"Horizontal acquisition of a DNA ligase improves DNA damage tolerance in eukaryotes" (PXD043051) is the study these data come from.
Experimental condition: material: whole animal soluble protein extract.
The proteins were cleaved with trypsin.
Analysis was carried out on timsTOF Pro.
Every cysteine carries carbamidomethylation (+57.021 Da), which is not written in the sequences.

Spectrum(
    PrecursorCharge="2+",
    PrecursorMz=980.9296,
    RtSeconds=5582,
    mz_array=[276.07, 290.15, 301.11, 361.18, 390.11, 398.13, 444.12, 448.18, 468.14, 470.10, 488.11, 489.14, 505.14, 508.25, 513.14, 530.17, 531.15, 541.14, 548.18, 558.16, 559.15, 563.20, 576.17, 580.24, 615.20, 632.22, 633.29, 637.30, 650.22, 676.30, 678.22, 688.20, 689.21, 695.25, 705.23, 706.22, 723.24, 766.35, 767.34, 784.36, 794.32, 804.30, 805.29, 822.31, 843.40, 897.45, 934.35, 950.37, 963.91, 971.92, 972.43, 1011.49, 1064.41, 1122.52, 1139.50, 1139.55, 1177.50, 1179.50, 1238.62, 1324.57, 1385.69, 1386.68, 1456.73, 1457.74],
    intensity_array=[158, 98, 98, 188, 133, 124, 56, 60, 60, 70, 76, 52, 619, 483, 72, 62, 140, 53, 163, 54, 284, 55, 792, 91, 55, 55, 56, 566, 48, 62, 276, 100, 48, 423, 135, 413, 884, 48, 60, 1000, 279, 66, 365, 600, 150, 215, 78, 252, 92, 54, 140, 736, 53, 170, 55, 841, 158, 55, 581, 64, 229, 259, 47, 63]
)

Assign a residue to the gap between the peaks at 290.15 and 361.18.
For a gap of 71.03, the match is alanine (A), with residue mass 71.04.

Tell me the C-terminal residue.
R = arginine.

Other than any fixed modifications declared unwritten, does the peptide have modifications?
No, none.

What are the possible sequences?
1) DCNDAFVQNIFEFADR (confidence 0.99)

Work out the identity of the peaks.
b2	276.07
y2	290.15
int(NDA)	301.11
y3	361.18
b3	390.11
int(NDAF)	448.18
b4-NH3	488.11
b4	505.14
y4	508.25
a5	548.18
b5-H2O	558.16
b5-NH3	559.15
b5	576.17
y5	637.30
a6	695.25
b6-H2O	705.23
b6-NH3	706.22
b6	723.24
y6-H2O	766.35
y6-NH3	767.34
y6	784.36
b7-H2O	804.30
b7-NH3	805.29
b7	822.31
y14²⁺	843.40
y7	897.45
b8	950.37
prec-H2O²⁺	971.92
prec-NH3²⁺	972.43
y8	1011.49
b9	1064.41
y9-NH3	1122.52
y9	1139.55
b10	1177.50
y10	1238.62
b11	1324.57
y11	1385.69
y11 isotope	1386.68
y12	1456.73
y12 isotope	1457.74